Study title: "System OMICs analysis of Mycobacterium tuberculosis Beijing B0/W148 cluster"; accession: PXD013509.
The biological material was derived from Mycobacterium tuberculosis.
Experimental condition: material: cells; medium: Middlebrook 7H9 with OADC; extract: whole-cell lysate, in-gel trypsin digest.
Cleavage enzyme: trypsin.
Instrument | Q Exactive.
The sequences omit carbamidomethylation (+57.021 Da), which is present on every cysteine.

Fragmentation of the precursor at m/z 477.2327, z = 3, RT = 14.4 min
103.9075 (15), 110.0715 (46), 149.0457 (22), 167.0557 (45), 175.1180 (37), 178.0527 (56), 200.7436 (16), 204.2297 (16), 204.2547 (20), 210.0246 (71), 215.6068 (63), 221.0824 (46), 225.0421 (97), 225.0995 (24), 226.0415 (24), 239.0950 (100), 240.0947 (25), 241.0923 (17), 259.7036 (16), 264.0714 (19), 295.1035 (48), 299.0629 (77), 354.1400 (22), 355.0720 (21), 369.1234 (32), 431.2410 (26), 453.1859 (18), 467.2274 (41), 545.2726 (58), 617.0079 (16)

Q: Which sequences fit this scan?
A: HSEIM(+15.99)GTINQQR
Chance of being right: 99%
Other possibilities: n/a

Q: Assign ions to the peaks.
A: 545.2726 (y4); 110.0715 (immonium H); 467.2274 (b4); 175.1180 (y1); 431.2410 (y3); 225.0995 (b2); 354.1400 (b3)

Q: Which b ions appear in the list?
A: b2, b3 and b4.

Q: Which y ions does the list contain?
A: y1, y3 and y4.